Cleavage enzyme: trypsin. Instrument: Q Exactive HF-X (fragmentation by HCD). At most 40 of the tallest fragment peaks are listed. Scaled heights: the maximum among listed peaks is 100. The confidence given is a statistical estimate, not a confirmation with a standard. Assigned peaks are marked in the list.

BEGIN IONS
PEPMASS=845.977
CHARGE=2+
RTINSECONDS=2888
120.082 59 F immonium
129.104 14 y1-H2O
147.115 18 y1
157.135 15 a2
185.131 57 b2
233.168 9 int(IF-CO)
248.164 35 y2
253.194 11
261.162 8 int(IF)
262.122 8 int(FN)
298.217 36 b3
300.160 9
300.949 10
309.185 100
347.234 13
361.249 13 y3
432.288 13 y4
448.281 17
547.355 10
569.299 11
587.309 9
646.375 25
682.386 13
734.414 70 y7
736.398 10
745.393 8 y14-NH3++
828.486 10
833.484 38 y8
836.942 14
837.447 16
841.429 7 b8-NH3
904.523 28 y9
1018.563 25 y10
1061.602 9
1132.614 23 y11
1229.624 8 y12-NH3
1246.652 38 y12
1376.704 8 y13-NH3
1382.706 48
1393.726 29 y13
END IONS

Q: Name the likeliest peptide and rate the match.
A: IAIFNNNAVSSQAITK
Match confidence: 0.90

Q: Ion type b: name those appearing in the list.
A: b2 and b3.

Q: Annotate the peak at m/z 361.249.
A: The ion y3 accounts for m/z 361.249: the last 3 residues (ITK), charge 1+.